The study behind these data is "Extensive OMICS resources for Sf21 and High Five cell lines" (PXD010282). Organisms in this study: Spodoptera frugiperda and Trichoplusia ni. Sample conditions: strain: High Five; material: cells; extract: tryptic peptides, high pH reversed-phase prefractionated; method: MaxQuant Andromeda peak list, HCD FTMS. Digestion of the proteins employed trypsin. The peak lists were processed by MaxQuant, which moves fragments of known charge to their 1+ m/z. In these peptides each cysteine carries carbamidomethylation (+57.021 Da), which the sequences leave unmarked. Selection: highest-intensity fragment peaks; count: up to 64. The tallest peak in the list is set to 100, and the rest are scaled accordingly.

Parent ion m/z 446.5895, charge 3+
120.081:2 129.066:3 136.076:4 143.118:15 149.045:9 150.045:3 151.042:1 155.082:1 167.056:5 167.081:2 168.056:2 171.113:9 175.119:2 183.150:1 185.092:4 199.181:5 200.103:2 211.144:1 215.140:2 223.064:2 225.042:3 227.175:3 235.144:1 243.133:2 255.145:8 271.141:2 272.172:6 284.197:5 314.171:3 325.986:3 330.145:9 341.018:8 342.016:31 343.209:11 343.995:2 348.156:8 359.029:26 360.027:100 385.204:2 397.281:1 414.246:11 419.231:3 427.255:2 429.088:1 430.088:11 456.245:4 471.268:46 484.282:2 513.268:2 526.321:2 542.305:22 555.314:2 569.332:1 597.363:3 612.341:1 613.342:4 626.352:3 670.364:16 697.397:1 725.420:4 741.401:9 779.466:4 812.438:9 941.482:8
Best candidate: AVLLEAAGAAGAAPR (confidence 0.99)
Modifications: none | Chemical formula: C58H100N18O18 | Share of listed intensity explained: 42% | Backbone bonds with an ion: 13 of 14 | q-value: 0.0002
Matched peaks: 143.118 -> a2, 171.113 -> b2, 175.119 -> y1, 200.103 -> AAG internal, 255.145 -> y2-NH3, 271.141 -> AAGA internal, 272.172 -> y2, 284.197 -> b3, 314.171 -> LEA internal, 343.209 -> y3, 397.281 -> b4, 414.246 -> y4, 427.255 -> LLEA internal, 471.268 -> y5, 526.321 -> b5, 542.305 -> y6, 597.363 -> b6, 613.342 -> y7, 670.364 -> y8, 725.420 -> b8, 741.401 -> y9, 812.438 -> y10, 941.482 -> y11